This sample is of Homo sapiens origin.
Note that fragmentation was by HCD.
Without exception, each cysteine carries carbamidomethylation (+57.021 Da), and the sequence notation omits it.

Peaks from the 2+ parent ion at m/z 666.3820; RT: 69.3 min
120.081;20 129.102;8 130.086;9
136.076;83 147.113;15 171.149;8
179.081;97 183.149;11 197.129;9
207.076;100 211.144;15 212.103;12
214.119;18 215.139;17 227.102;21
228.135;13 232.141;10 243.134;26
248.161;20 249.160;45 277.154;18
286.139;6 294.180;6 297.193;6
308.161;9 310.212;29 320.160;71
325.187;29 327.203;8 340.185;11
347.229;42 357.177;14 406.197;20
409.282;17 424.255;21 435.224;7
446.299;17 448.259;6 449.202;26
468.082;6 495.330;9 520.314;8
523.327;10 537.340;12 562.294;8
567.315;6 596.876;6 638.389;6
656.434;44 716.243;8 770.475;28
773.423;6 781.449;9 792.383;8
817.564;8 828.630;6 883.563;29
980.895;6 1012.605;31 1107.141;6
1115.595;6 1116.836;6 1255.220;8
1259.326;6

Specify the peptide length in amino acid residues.
Residue count: 11.

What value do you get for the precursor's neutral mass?
1330.749 Da, i.e. (m/z − 1.00728) × 2.

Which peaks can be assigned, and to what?
207.08  b(1)
179.08  a(1)
136.08  imm Y
320.16  b(2)
656.43  y(6)
347.23  y(3)
1012.61  y(9)
883.56  y(8)
325.19  int. INP
310.21  int. PLV
770.48  y(7)
243.13  int. LE
449.20  b(3)
424.26  int. NPLV
248.16  y(2)
446.30  y(4)
409.28  int. PLVV
215.14  int. LE-CO
147.11  y(1)
211.14  int. PL
357.18  int. EIN
228.14  int. IN
212.10  int. NP
183.15  int. PL-CO
130.09  y(1)-NH3
129.10  y(1)-H2O

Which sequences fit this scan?
* [Carbamyl]-YLEINPLVVTK, 99%

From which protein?
ATP-citrate synthase (ACLY, P53396), residues 199 to 209.